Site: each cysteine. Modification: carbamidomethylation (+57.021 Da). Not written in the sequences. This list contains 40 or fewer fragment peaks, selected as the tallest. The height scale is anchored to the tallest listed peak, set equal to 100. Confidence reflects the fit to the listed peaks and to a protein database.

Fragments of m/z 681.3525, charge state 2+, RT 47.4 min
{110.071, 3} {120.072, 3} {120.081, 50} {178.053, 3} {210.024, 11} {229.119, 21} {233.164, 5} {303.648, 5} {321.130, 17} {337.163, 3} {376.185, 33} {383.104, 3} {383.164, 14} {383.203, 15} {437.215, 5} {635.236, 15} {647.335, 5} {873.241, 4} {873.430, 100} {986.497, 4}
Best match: LDFLPETEEIR, probability 0.90
Mods: none
Monoisotopic mass: 1360.6874 Da
Precursor error: +2.2 ppm
Intensity explained: 69%
Bond coverage: 4 of 10
From protein: Malate synthase (RAM_09695, A0A9R0NTN0)
Observed mass: 1360.690 Da
Ion assignments:
120.081,F immonium
229.119,b2
376.185,b3
437.215,y7^2+
647.335,y5
873.430,y7
986.497,y8

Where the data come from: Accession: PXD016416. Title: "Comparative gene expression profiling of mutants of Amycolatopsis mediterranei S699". Sample: Amycolatopsis mediterranei S699. Digested with trypsin. Instrument: Q Exactive.